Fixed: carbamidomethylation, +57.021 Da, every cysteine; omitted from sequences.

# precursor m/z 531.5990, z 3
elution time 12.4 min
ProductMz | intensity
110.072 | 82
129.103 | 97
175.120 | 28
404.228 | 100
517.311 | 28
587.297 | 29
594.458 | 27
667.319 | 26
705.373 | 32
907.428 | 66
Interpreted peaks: 110.07 Imm-H, 175.12 y1, 404.23 y4, 517.31 y5, 587.30 b5, 705.37 y7, 907.43 y9
Proposed sequence: KTYGHVSDGMIASAR, 90%
PTMs: none | Chemical formula: C67H109N21O22S | Calculated mass: 1591.7777 Da | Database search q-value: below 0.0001 | From protein: Phenylalanine--tRNA ligase beta subunit (pheT, A0AAJ5VDG8) | Observed mass: 1591.775 Da

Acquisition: The sample under study is from Microbacterium sp. Experimental condition: strain: HG3. The digest was prepared with trypsin. MS instrument: Q Exactive HF.